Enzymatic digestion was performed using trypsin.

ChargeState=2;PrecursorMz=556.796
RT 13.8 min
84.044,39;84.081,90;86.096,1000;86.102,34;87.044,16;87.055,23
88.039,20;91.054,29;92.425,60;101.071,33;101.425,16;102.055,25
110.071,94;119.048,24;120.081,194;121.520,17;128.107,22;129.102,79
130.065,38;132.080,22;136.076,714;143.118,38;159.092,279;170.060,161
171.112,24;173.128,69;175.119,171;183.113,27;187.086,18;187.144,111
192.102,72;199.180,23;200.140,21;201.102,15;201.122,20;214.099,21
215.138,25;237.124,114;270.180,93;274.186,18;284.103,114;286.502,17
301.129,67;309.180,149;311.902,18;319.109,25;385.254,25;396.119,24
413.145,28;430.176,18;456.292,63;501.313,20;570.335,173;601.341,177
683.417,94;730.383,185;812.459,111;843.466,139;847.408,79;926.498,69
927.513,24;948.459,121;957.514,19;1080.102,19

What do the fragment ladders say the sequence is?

Taking the precursor at m/z 556.796 with its charge of 2+, we get a neutral mass of 1111.577 Da.

y ladder from the C-terminus, baseline water + proton = 19.018:
y1 175.119: +156.101 = R
y3 385.254: +210.135 = a gap (could be L/I + P, in either order)
y4 456.292: +71.038 = A
y5 570.335: +114.043 = N
y6 683.417: +113.082 = L/I
y7 812.459: +129.042 = E
y8 926.498: +114.039 = N
From the last y ion to the whole peptide (MH+): 186.09 = W

From the N-terminus, the b series, with one proton (1.007) as its origin:
b2 301.129: +300.122 = a gap (could be H + Y, or N + W, in either order)
b3 430.176: +129.047 = E

So far the sequence reads WNELNA<gap 210.135>R, with masses in place of the unread parts. Each L may be isoleucine.

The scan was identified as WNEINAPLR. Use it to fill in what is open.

210.135 Da is PL, whose residues add up to 210.137.
The whole peptide comes to 1111.577 Da, against 1111.577 measured.

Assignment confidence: 99%
Marked peaks:
84.044 imm. E-18
86.096 imm. L/I
87.055 imm. N
102.055 imm. E
159.092 imm. W
175.119 y(1)
284.103 b(2)-17
301.129 b(2)
385.254 y(3)
413.145 b(3)-17
430.176 b(3)
456.292 y(4)
570.335 y(5)
683.417 y(6)
812.459 y(7)
926.498 y(8)